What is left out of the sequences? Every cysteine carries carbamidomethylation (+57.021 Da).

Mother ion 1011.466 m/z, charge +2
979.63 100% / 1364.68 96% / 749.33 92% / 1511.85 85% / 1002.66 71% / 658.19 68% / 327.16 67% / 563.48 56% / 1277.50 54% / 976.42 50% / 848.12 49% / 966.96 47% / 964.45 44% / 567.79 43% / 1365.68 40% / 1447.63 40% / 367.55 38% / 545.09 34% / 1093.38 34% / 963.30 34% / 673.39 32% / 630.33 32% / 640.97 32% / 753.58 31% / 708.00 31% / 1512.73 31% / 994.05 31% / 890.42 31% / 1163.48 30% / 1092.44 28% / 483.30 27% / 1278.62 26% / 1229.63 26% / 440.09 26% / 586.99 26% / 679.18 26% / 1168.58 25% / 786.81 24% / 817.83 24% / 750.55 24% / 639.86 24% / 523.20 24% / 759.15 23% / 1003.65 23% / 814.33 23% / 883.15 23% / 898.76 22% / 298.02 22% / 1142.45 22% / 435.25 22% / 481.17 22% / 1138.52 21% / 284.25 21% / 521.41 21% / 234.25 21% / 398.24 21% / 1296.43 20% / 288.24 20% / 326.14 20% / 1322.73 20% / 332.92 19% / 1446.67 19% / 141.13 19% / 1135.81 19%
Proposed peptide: APNDLM(+15.99)SNAEDVADQFLR
Reliability: 0.99
Competing matches: none in contention
Elemental formula: C84H132N24O32S
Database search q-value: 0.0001
Protein's organism: Danio rerio
Residues whose order the peaks leave open: P2-D4, A13-D14, L17-R18
What each peak is: 141.13 -> a2+; 288.24 -> y2+; 398.24 -> b4+; 435.25 -> y3+; 483.30 -> a5+; 563.48 -> y4+; 658.19 -> b6+; 749.33 -> y6+; 848.12 -> y7+; 963.30 -> y8+; 976.42 -> y17++; 1002.66 -> p-H2O++; 1092.44 -> y9+; 1163.48 -> y10+; 1277.50 -> y11+; 1278.62 -> y11+ iso1; 1364.68 -> y12+; 1365.68 -> y12+ iso1; 1511.85 -> y13+; 1512.73 -> y13+ iso1

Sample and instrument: Species sampled: Danio rerio. Recorded for this sample: material: extracellular vesicles. The enzyme used for digestion was trypsin. Peptides were fragmented with HCD and the spectra were recorded on LTQ Orbitrap. Expect fragment mass errors of up to 0.5 m/z.